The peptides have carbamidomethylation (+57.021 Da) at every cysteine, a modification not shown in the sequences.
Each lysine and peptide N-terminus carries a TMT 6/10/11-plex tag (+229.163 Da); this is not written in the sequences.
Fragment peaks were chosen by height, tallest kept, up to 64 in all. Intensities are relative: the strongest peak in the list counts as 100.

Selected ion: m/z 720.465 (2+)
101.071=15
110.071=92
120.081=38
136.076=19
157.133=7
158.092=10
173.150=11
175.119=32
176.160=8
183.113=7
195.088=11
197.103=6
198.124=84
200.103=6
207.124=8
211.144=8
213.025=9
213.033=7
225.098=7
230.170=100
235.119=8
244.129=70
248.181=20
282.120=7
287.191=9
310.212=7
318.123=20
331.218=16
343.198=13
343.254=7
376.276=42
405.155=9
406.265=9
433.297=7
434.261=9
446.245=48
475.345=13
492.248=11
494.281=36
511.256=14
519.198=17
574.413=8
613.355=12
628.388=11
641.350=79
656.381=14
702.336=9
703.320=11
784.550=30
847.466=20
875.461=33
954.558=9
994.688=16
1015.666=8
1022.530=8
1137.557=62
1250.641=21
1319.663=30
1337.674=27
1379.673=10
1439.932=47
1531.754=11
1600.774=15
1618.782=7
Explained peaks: 376.276 = y1+, 475.345 = y2+, 574.413 = y3+, 784.550 = y5+, 994.688 = y7+, 331.218 = b1+, 446.245 = b2+, 656.381 = b4+, 628.388 = a4+, 1439.932 = prec+, 230.170 = cleaved tag
Sequence: TDPIPIVVK 90%
Molecular formula: C62[13C]8H120N12[15N]2O17
Explained intensity: 25%
Cleavages seen: 6 of 8
Neutral mass: 1438.915 Da
Order taken from the database: P3-I4, P5-I6

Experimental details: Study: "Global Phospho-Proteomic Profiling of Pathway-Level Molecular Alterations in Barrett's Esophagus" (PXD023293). The sample derives from Homo sapiens. Recorded for this sample: material: esophageal biopsy; multiplexed: Barrett's esophagus, paired adjacent normal and non-Barrett's control biopsies. The protease used was trypsin. Measurements were performed with Q Exactive HF-X as the instrument. Fragments with a clear isotope pattern were recalculated as singly charged ions.